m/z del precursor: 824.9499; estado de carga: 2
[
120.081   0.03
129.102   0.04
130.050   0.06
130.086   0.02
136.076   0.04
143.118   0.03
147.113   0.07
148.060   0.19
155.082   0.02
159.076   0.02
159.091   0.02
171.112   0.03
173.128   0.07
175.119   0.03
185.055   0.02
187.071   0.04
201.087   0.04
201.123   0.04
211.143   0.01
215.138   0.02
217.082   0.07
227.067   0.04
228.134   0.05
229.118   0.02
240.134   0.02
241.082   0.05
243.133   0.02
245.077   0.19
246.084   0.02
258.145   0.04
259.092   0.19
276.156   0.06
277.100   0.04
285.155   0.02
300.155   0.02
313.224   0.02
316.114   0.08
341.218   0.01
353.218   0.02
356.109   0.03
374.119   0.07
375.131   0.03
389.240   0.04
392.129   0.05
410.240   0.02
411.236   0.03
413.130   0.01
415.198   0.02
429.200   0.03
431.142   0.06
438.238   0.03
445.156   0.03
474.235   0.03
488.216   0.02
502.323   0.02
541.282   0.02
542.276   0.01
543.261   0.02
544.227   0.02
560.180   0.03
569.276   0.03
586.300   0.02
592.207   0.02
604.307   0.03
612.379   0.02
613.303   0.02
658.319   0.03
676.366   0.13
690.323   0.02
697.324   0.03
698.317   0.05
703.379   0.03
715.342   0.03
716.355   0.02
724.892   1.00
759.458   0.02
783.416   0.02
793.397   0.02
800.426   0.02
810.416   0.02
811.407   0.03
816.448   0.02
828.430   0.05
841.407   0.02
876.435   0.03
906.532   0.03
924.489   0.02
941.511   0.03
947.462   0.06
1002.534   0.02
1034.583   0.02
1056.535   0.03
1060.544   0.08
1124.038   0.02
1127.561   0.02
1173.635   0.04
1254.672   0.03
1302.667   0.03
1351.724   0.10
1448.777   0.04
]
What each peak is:
| m/z | ion |
|---|---|
| 120.081 | Imm-F |
| 129.102 | y1-H2O |
| 130.086 | y1-NH3 |
| 136.076 | Imm-Y |
| 147.113 | y1 |
| 173.128 | a2 |
| 201.123 | b2 |
| 258.145 | y2-H2O |
| 276.156 | y2 |
| 389.240 | y3 |
| 415.198 | int PPGY |
| 502.323 | y4 |
| 676.366 | y12^2 |
| 690.323 | int PPGYQF |
| 724.892 | y13^2 |
| 759.458 | y7 |
| 906.532 | y8 |
| 1034.583 | y9 |
| 1254.672 | y11 |
| 1351.724 | y12 |
| 1448.777 | y13 |
Candidate: SLPPGYQFSVALLEK 99%
PTMs: none; Chemical formula: C78H121N17O22; Calculated monoisotopic mass: 1647.8872 Da; Precursor mass error: -1.2 ppm; Share of listed intensity explained: 40%; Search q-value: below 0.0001; Protein match: Carbon-nitrogen hydrolase family protein (Pden_0448, A1AZ68); Species: Paracoccus denitrificans; Neutral mass: 1647.885 Da
Looks chimeric with: GLGLNMELLDAEDEE (2+, m/z 824.37): y1 148.060, b2 171.112, b3 228.134, b4 341.218, y3 392.129, b6 586.300, y5 592.207, b7 715.342, b8 828.430, b9 941.511, b10 1056.535

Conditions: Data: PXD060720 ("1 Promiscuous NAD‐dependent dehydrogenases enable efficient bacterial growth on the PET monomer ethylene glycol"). Source species: Paracoccus denitrificans SD1. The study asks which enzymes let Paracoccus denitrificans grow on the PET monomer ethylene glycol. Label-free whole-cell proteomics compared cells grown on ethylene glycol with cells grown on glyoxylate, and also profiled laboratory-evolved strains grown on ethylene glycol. Recorded for this sample: material: cells. The digestion used trypsin. For these measurements the instrument was Orbitrap Exploris 480 and fragmentation was done by HCD.